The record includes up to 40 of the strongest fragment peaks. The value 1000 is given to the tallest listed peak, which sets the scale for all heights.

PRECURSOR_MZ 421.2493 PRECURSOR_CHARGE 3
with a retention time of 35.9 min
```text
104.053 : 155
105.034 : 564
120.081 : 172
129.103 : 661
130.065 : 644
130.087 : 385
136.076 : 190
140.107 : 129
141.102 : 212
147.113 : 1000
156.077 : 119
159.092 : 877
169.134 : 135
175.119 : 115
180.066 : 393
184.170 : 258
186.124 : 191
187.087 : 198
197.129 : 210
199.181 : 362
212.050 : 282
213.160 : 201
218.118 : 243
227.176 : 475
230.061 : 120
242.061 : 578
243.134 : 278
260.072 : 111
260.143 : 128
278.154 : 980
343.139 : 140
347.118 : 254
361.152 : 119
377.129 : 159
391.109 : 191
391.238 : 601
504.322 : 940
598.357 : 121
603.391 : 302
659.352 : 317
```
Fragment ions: 147.113 y(1), 278.154 y(2), 391.238 y(3), 504.322 y(4), 603.391 y(5), 186.124 b(1), 659.352 b(5), 129.103 y(1)-H2O, 130.087 y(1)-NH3, 260.143 y(2)-H2O, 141.102 b(2)-H2O^2, 199.181 int. LL-CO, 213.160 int. VL, 227.176 int. LL, 343.139 int. SSW-H2O, 361.152 int. SSW, 104.053 immonium M, 159.092 immonium W
What it could be:
1. [+57.0215]-KLSSWVLLMK (65%)
2. K[+57.0215]LSSWVLLMK (25%)
The site of the modification is ambiguous.
From protein: Alpha-1-antitrypsin (SERPINA1, P01009)
Protein's organism: Homo sapiens
Observed mass: 1260.726 Da

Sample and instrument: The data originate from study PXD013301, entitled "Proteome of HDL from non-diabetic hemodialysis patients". Sample origin: Homo sapiens. Proteins were cut into peptides with trypsin. Instrument used: Q Exactive.